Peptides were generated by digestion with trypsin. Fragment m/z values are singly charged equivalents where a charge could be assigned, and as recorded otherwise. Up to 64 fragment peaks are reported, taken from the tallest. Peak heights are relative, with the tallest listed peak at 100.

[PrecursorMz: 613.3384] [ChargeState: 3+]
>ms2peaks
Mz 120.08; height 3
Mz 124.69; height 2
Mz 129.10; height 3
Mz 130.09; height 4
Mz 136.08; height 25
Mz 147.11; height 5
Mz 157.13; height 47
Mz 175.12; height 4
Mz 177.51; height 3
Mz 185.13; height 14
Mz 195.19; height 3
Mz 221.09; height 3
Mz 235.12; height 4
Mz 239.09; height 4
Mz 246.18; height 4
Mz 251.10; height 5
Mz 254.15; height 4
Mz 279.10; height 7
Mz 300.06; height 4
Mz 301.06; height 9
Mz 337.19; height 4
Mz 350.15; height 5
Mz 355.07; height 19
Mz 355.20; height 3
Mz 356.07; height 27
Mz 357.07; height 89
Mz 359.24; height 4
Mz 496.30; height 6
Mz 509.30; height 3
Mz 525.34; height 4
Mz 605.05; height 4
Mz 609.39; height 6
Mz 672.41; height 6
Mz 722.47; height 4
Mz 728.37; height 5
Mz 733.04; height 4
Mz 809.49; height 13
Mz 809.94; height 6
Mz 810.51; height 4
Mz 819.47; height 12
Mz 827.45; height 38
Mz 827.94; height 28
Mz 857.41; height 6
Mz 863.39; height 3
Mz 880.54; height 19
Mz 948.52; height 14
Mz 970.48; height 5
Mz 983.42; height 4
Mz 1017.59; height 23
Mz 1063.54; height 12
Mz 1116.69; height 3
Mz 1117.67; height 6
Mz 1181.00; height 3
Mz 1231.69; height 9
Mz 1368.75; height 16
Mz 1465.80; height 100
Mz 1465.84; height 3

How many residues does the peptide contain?
17 amino acid residues.

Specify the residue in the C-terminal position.
R, that is, arginine.

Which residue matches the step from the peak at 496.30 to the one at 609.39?
The residue mass of leucine or isoleucine (L/I) is 113.08, which matches the gap of 113.09.

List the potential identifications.
ALSTPHDVHASLLHALR
Certainty: 0.99

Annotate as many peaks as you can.
175.12 y1, 359.24 y3, 496.30 y4, 609.39 y5, 722.47 y6, 809.49 y7, 880.54 y8, 1017.59 y9, 509.30 y9^2+, 1231.69 y11, 1368.75 y12, 1465.80 y13, 827.45 y15^2+, 185.13 b2, 254.15 b3-H2O, 355.20 b4-H2O, 157.13 a2, 235.12 internal PH, 350.15 internal PHD

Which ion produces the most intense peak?
m/z 1465.80 is identified as y13, representing the last 13 residues (PHDVHASLLHALR), charge 1+.

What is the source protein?
Uncharacterized protein LOC113505498 (LOC113505498, A0A7E5WU17, Trichoplusia ni), residues 459 to 475.

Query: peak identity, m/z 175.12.
m/z 175.12 is identified as y1, representing the last residue (R), charge 1+.